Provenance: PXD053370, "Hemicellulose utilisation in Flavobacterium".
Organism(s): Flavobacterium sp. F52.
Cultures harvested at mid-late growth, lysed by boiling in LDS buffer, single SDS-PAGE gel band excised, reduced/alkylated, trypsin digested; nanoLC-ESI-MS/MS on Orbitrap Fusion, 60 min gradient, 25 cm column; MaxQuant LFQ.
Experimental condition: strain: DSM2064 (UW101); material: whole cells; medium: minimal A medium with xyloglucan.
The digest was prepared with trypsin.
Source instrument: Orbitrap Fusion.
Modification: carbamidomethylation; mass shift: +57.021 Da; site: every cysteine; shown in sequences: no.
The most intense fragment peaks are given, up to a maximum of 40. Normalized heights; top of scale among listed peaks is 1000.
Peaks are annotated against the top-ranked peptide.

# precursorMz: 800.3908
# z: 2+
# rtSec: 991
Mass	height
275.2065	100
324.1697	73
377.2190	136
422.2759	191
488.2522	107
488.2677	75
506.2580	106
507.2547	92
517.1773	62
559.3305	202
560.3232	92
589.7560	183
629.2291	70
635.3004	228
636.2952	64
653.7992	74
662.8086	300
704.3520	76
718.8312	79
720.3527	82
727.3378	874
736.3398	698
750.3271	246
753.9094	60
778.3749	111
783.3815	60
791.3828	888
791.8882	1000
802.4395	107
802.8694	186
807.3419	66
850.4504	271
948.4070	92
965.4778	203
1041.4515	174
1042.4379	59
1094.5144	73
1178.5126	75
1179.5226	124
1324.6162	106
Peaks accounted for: 275.2065 is y2 +KK; 422.2759 is y3 +F; 559.3305 is y4 +H; 850.4504 is y7 +GSF; 965.4778 is y8 +D; 1094.5144 is y9 +E; 1324.6162 is y11 +TE; 662.8086 is y11++; 736.3398 is y12++ +F; 377.2190 is b3 +KFT; 506.2580 is b4 +E; 635.3004 is b5 +E; 750.3271 is b6 +D; 807.3419 is b7 +G; 1041.4515 is b9 +SF; 1178.5126 is b10 +H; 589.7560 is b10++; 727.3378 is b12++ +FK; 653.7992 is y11-H2O++; 488.2522 is b4-H2O; 718.8312 is b12-NH3++; 791.3828 is precursor-H2O++; 791.8882 is precursor-NH3++
Best match: KFTEEDGSFHFKK [0.99]
Elemental formula: C74H106N18O22; Calculated monoisotopic mass: 1598.7729 Da; Precursor error: -3.7 ppm; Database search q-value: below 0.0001